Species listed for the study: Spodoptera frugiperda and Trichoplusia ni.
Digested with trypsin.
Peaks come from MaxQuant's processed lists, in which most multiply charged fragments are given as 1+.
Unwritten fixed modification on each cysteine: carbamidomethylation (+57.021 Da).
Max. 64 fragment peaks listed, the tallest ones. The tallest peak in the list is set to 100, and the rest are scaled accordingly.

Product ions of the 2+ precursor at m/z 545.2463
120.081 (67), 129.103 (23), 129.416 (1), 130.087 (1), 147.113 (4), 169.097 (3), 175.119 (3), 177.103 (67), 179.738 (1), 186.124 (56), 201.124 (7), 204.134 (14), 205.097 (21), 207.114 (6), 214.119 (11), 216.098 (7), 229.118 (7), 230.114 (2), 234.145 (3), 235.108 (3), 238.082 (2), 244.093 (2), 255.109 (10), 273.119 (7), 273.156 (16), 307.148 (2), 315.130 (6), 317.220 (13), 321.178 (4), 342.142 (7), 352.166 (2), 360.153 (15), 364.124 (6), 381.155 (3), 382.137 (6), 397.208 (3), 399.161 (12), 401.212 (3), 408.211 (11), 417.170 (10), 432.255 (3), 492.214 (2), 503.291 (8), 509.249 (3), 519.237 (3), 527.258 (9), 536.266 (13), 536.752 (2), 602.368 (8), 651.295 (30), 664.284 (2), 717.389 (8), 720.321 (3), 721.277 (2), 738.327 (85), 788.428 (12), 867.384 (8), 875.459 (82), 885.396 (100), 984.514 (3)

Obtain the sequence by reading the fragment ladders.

Charge 2+ and m/z 545.2463 put the neutral mass of the precursor at 1088.478 Da.

In the y series, reading runs from the C-terminus and begins at water plus a proton (19.018):
y1 147.113: +128.095 = K
y2 234.145: +87.032 = S
y3 321.178: +87.033 = S
y4 408.211: +87.033 = S
y5 536.266: +128.055 = Q
y6 651.295: +115.029 = D
y7 738.327: +87.032 = S
y8 885.396: +147.069 = F
How far from the last y ion to MH+? 204.09 = a mass that would fit F + G

b ions in order from the N-terminus, measured from a proton (1.007):
b2 205.097: +204.090 = a mass that would fit F + G
b3 352.166: +147.069 = F

What the steps support is {204.090}FSDQSSSK; they leave the rest open.

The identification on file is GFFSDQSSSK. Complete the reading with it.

The gap of 204.090 is GF, calculated 204.090.
Calculated mass 1088.477 Da; observed 1088.478 Da.

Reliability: secure, 99%
Fragment annotation: 120.081 imm. F, 129.103 y1-H2O, 130.087 y1-NH3, 147.113 y1, 177.103 a2, 205.097 b2, 207.114 internal FS-CO, 216.098 internal QS, 234.145 y2, 235.108 internal FS, 244.093 internal DQ, 321.178 y3, 352.166 b3, 408.211 y4, 519.237 y5-NH3, 536.266 y5, 651.295 y6, 720.321 y7-H2O, 738.327 y7, 867.384 y8-H2O, 885.396 y8